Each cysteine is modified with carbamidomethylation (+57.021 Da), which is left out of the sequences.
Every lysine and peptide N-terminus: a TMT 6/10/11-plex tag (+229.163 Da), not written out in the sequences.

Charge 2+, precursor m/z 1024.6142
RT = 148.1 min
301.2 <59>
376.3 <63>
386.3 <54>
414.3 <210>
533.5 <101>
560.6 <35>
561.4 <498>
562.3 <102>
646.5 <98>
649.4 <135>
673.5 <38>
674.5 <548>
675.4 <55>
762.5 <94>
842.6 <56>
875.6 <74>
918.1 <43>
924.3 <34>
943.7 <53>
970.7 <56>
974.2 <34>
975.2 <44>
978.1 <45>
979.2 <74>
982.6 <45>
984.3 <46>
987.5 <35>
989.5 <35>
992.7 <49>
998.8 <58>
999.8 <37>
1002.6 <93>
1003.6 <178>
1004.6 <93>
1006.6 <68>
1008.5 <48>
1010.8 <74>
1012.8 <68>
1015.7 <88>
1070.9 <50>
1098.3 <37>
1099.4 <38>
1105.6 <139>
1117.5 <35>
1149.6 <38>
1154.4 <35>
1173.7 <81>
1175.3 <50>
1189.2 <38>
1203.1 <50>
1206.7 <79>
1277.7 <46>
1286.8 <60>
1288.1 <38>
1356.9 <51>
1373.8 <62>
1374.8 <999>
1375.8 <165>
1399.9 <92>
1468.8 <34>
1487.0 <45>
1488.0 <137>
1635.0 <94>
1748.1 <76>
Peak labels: 376.3 -> y1, 562.3 -> y2, 649.4 -> y3, 762.5 -> y4, 875.6 -> y5, 1004.6 -> y6, 1105.6 -> y7, 1206.7 -> y8, 1277.7 -> y9, 1374.8 -> y10, 1488.0 -> y11, 1635.0 -> y12, 1748.1 -> y13, 301.2 -> b1, 414.3 -> b2, 561.4 -> b3, 674.5 -> b4, 842.6 -> b6, 943.7 -> b7, 1173.7 -> b9, 1286.8 -> b10, 1399.9 -> b11, 1487.0 -> b12, 987.5 -> y6-NH3, 1356.9 -> y10-H2O, 1468.8 -> b12-H2O, 386.3 -> a2, 533.5 -> a3, 646.5 -> a4, 1015.7 -> p-H2O(2+), 675.4 -> b4 isotope, 1375.8 -> y10 isotope
Leading candidate: ALFLPATTEILSWK - firm
Mods: only the fixed ones
Theoretical neutral mass: 2047.2123 Da
Mass error: +0.7 ppm
Bond coverage: 13 of 13
Source protein: Microtubule-actin cross-linking factor 1, isoforms 1/2/3/4/5 (MACF1, Q9UPN3)

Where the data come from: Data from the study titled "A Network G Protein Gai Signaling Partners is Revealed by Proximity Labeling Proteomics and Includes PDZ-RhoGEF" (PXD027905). The sample material stems from Homo sapiens. The study used BioID2 proximity labeling in intact cells to find proteins that selectively interact with the GTP-bound (active) form of Gαi1. Biotinylated proteins from cells expressing BioID2-tagged Gαi1 constructs, including a constitutively active mutant, were compared by TMT 10-plex quantitative proteomics. All conditions are multiplexed in one pooled, fractionated sample. The digesting enzyme was trypsin. Tandem mass spectra were obtained on Orbitrap Fusion by means of CID fragmentation. Fragment masses are of low resolution, good to about 0.5 m/z.